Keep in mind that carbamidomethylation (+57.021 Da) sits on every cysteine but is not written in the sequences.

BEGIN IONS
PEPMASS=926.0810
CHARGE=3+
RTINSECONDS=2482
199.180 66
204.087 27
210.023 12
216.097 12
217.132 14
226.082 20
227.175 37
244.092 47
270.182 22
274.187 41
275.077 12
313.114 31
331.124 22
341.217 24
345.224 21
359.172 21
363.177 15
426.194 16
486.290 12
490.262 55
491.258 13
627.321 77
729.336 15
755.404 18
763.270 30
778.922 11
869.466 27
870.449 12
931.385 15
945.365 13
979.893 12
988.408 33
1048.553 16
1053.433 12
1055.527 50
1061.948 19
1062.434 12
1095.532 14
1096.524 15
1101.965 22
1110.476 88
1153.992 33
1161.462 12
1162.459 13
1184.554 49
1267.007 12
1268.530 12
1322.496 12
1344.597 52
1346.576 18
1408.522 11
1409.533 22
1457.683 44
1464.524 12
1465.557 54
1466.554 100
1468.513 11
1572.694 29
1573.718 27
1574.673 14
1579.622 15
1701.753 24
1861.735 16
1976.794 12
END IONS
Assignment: LLNESPFNCEDLCEGENKHSEVR (prob. 0.99)
Mods: only the fixed ones; Chemical formula: C114H178N34O43S2; Calculated mass: 2775.2228 Da; Intensity explained: 64%; Bond coverage: 18 of 22; Source protein: Uncharacterized protein (JEQ12_019975, A0A6P3TAY9); Residues: 640-662; Precursor neutral mass: 2775.221 Da
Fragment annotation:
ion	m/z
y(18)²⁺	1110.476
y(5)	627.321
a(2)	199.180
y(4)	490.262
y(11)	1344.597
y(9)	1055.527
y(10)	1184.554
int. NE	244.092
y(12)	1457.683
y(2)	274.187
b(2)	227.175
y(19)²⁺	1153.992
y(16)²⁺	988.408
int. NES-H2O	313.114
int. PFNCED	763.270
y(13)	1572.694
y(7)	869.466
b(3)	341.217
y(14)	1701.753
y(18)-NH3²⁺	1101.965
int. NES	331.124
int. PFN	359.172
int. NE-H2O	226.082
y(17)²⁺	1061.948
y(6)	755.404
y(15)²⁺	931.385
y(12)²⁺	729.336
b(13)-H2O	1574.673
int. NE-CO	216.097
y(21)-NH3²⁺	1267.007
y(17)-NH3²⁺	1053.433
y(16)-NH3²⁺	979.893

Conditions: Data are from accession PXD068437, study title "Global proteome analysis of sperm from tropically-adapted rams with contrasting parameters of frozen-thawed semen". Sample species: Ovis aries. The sample: strain: hair sheep. Digest: trypsin. Run on Q Exactive Plus.